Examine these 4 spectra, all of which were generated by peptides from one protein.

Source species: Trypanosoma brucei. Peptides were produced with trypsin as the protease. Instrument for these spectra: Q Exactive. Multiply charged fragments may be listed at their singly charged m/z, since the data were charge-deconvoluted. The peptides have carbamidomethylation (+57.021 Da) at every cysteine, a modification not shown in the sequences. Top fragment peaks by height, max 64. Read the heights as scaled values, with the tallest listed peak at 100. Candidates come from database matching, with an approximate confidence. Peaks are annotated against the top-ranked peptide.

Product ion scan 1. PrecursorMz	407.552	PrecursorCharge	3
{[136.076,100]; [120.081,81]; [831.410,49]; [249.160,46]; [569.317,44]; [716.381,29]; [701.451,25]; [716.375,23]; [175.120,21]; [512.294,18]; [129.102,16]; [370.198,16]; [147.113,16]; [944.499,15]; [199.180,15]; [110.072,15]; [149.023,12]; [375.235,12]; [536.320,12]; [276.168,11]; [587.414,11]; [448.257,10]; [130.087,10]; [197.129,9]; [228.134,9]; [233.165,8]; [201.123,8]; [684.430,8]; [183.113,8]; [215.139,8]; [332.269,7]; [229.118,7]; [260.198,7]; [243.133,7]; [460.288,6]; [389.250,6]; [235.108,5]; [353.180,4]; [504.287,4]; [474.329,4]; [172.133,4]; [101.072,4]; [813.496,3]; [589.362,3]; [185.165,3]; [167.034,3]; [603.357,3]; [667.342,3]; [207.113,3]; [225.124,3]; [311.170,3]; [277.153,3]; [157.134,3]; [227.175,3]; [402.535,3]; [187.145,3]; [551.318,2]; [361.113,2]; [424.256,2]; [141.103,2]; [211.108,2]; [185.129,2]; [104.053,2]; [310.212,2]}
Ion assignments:
immonium H: 110.072
immonium F: 120.081
immonium Y: 136.076
y1+: 175.120
int(VT-H2O): 183.113
int(IL-CO): 199.180
int(VT): 201.123
int(IL): 227.175
int(LD): 229.118
a2+: 249.160
y2+: 276.168
b2+: 277.153
y3+: 375.235
y4+: 512.294
y5+: 569.317
y6+: 716.381
y7+: 831.410
y8+: 944.499
Best hit: YILDFGHVTR, near certain, 99%

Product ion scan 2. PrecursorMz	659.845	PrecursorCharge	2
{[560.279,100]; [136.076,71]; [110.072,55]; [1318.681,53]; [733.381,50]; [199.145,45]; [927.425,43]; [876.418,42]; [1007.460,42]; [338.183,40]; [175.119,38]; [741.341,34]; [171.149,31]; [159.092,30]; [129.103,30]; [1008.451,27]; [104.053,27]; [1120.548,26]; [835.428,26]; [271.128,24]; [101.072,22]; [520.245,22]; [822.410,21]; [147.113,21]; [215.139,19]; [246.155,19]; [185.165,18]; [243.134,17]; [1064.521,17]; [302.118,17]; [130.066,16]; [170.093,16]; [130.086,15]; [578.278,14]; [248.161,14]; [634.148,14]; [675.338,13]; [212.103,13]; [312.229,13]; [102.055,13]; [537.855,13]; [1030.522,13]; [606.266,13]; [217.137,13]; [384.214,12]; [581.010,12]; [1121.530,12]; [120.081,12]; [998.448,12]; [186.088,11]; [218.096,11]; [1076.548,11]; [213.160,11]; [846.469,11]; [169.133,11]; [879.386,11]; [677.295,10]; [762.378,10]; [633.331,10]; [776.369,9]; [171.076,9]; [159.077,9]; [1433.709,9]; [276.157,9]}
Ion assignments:
immonium Q: 101.072
immonium M: 104.053
a2+: 171.149
y1+: 175.119
b2+: 199.145
b3+: 312.229
y6+: 675.338
y7+: 762.378
y8+: 876.418
y9+: 1007.460
y10+: 1120.548
parent+: 1318.681
Best hit: VVIMNSGDISQR, near certain, 99%

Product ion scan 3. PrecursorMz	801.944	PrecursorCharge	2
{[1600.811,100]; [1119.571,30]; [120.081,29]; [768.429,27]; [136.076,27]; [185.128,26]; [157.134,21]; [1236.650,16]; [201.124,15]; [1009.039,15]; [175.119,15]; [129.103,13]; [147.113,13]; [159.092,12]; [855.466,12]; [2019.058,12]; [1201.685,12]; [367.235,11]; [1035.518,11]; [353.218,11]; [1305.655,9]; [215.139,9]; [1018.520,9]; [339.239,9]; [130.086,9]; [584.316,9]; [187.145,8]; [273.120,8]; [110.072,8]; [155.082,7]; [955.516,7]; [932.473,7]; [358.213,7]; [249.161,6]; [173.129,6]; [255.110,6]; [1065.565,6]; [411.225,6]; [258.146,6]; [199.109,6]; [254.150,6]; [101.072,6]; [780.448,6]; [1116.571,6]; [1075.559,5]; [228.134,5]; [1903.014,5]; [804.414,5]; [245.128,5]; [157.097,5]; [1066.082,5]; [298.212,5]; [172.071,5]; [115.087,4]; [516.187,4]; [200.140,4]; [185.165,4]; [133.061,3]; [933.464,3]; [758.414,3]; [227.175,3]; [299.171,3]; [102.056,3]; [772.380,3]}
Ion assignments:
immonium F: 120.081
y1-H2O+: 129.103
y1-NH3+: 130.086
immonium Y: 136.076
y1+: 147.113
a2+: 157.134
b2+: 185.128
b3+: 298.212
int(PFL): 358.213
b4-H2O+: 367.235
y3+: 411.225
y6+: 768.429
y7+: 855.466
y8+: 1018.520
y9+: 1119.571
y11+: 1305.655
Best hit: ALLSVTYSPFLYTK, near certain, 99%

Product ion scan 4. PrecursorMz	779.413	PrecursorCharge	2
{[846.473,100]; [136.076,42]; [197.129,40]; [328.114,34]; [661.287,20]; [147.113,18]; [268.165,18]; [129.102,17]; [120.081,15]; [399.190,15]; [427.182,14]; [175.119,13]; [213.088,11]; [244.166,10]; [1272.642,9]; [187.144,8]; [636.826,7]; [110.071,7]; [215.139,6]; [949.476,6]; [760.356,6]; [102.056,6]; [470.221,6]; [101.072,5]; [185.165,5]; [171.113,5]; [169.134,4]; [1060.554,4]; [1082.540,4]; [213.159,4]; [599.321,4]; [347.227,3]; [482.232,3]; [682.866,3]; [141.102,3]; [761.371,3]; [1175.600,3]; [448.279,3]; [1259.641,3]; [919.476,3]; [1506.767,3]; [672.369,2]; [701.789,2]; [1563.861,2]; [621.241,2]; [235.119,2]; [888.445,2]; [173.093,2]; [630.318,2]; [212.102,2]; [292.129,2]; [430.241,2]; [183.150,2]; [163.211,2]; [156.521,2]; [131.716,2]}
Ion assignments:
y1-H2O+: 129.102
y1+: 147.113
int(LG): 171.113
int(TA): 173.093
a2+: 187.144
b2-H2O+: 197.129
int(PD): 213.088
b2+: 215.139
b3-H2O+: 268.165
int(PDD): 328.114
y3+: 347.227
int(PDDV): 427.182
y4+: 448.279
int(PLGMTV): 599.321
y12++: 636.826
y8+: 846.473
y10+: 1060.554
y11+: 1175.600
y12+: 1272.642
Best hit: LTAPDDVPLGMTVTK, near certain, 99%

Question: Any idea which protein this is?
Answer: Uncharacterized protein (Tb06.5F5.940, Q583L9).